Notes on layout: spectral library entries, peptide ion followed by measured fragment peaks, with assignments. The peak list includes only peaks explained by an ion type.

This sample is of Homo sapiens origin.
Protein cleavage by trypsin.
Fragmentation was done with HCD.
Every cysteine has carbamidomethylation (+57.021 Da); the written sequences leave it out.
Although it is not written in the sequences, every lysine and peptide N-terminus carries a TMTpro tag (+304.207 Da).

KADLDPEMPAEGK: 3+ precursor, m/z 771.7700
141.102 (91) <internal PA-CO>
169.097 (105) <internal PA>
199.107 (30) <internal PE-CO>
227.103 (130) <internal PE>
298.140 (58) <internal PAE>
305.215 (87) <tag ion>
358.143 (39) <internal PEM>
369.263 (36) <b_1^2+>
403.241 (108) <y_5^2+>
404.781 (23) <b_2^2+>
451.321 (107) <y_1>
462.295 (331) <b_3^2+>
508.342 (382) <y_2>
518.837 (62) <b_4^2+>
576.350 (999) <b_5^2+>
619.373 (49) <y_3-H2O>
624.877 (46) <b_6^2+>
637.384 (275) <y_3>
689.397 (450) <b_7^2+>
708.421 (230) <y_4>
737.517 (77) <b_1>
754.917 (89) <b_8^2+>
787.465 (28) <y_5-H2O>
805.474 (817) <y_5>
808.557 (24) <b_2>
923.586 (97) <b_3>
936.514 (130) <y_6>
1036.669 (33) <b_4>
1065.563 (24) <y_7>
1151.693 (292) <b_5>
1162.608 (316) <y_8>
1377.786 (71) <b_7>
1508.824 (37) <b_8>
Match probability: 0.99

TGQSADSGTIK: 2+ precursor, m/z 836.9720
305.216 (389) <tag ion>
378.269 (84) <a_1>
406.263 (442) <b_1>
451.321 (999) <y_1>
463.284 (164) <b_2>
563.347 (112) <a_3>
564.403 (342) <y_2>
591.343 (449) <b_3>
650.379 (79) <a_4>
660.362 (42) <b_4-H2O>
665.451 (221) <y_3>
678.373 (321) <b_4>
721.415 (80) <a_5>
722.473 (324) <y_4>
749.412 (194) <b_5>
791.492 (65) <y_5-H2O>
809.505 (790) <y_5>
827.963 (135) <precursor-H2O^2+>
864.437 (880) <b_6>
924.534 (311) <y_6>
951.470 (263) <b_7>
990.480 (66) <b_8-H2O>
995.570 (190) <y_7>
1008.490 (210) <b_8>
1081.544 (79) <a_9>
1082.602 (256) <y_8>
1091.525 (151) <b_9-H2O>
1109.538 (462) <b_9>
1193.639 (54) <y_9-NH3>
1194.625 (89) <a_10>
1204.611 (125) <b_10-H2O>
1222.624 (284) <b_10>
1249.666 (50) <y_10-H2O>
1267.679 (205) <y_10>
Match probability: 0.99

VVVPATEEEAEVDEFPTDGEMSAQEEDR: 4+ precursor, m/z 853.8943
120.081 (198) <F immonium>
169.097 (53) <internal PA>
171.113 (55) <internal PT-CO>
175.119 (146) <y_1>
199.107 (40) <internal PT>
201.087 (78) <internal EA>
213.087 (36) <internal TE-H2O>
215.102 (43) <internal VD>
231.098 (64) <internal TE>
241.082 (66) <internal EE-H2O>
245.077 (98) <internal DE>
252.134 (143) <internal PAT-H2O>
259.092 (101) <internal EE>
270.145 (53) <internal PAT>
290.146 (61) <y_2>
296.124 (36) <internal PTD-H2O>
312.119 (35) <internal EEA-H2O>
314.135 (62) <internal PTD>
330.129 (33) <internal EEA>
344.145 (44) <internal EVD>
360.140 (45) <internal TEE>
399.187 (45) <internal PATE>
404.285 (124) <b_1>
419.188 (44) <y_3>
500.198 (61) <internal PTDGE>
503.353 (301) <b_2>
528.229 (87) <internal PATEE>
548.230 (62) <y_4>
574.426 (40) <a_3>
602.421 (999) <b_3>
657.272 (72) <internal PATEEE>
676.289 (78) <y_5>
732.798 (54) <y_13^2+>
733.299 (58) <y_13^2+ isotope>
747.325 (112) <y_6>
770.511 (166) <b_5>
834.357 (205) <y_7>
871.559 (79) <b_6>
965.397 (146) <y_8>
1000.601 (62) <b_7>
1151.461 (143) <y_10>
1266.489 (71) <y_11>
1367.536 (55) <y_12>
1368.538 (58) <y_12 isotope>
1446.577 (33) <y_13-H2O>
1447.579 (46) <y_13-H2O isotope>
1464.588 (161) <y_13>
1465.591 (170) <y_13 isotope>
Match probability: 0.99

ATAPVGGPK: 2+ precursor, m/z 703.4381
169.134 (46) <internal PV-CO>
197.129 (42) <internal PV>
305.216 (264) <tag ion>
348.258 (160) <a_1>
376.253 (466) <b_1>
449.306 (70) <a_2>
451.321 (129) <y_1>
459.291 (55) <b_2-H2O>
477.300 (570) <b_2>
520.342 (180) <a_3>
530.326 (147) <b_3-H2O>
548.340 (593) <b_3>
548.379 (319) <y_2>
605.396 (301) <y_3>
645.391 (76) <b_4>
662.417 (786) <y_4>
716.465 (118) <a_5>
744.459 (272) <b_5>
761.486 (117) <y_5>
801.479 (140) <b_6>
858.538 (999) <y_6>
929.575 (175) <y_7>
1030.622 (146) <y_8>
Match probability: 0.99

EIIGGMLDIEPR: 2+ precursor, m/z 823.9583
112.087 (43) <R-NH3 immonium>
158.092 (51) <y_1-NH3>
175.119 (173) <y_1>
254.161 (22) <y_2-H2O>
255.145 (212) <y_2-NH3>
272.171 (999) <y_2>
305.216 (78) <tag ion>
401.214 (34) <y_3>
406.263 (67) <a_1>
434.258 (337) <b_1>
514.297 (592) <y_4>
519.348 (53) <a_2>
547.342 (217) <b_2>
612.297 (28) <y_5-NH3>
629.324 (50) <y_5>
632.433 (24) <a_3>
660.426 (145) <b_3>
717.448 (50) <b_4>
742.411 (23) <y_6>
774.468 (124) <b_5>
877.514 (29) <a_6>
905.508 (105) <b_6>
930.468 (43) <y_8>
987.490 (132) <y_9>
1018.595 (40) <b_7>
1100.574 (126) <y_10>
1133.620 (212) <b_8>
1213.659 (157) <y_11>
1246.705 (27) <b_9>
1375.747 (43) <b_10>
Match probability: 0.99

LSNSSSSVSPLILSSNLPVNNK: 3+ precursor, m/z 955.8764
298.176 (45) <internal SPL>
305.215 (240) <tag ion>
324.227 (39) <internal PLI>
418.299 (46) <b_1>
438.269 (31) <y_5^2+>
451.321 (999) <y_1>
565.366 (58) <y_2>
619.374 (28) <b_3>
662.381 (26) <y_3-NH3>
679.406 (119) <y_3>
706.409 (30) <b_4>
793.435 (41) <b_5>
852.479 (305) <a_6>
858.502 (35) <y_5-NH3>
875.528 (302) <y_5>
880.471 (50) <b_6>
939.511 (622) <a_7>
949.491 (58) <b_7-H2O>
967.502 (75) <b_7>
1048.557 (48) <b_8-H2O>
1066.573 (107) <b_8>
1135.592 (63) <b_9-H2O>
1153.603 (144) <b_9>
1363.735 (30) <b_11>
1364.742 (42) <b_11 isotope>
Match probability: 0.99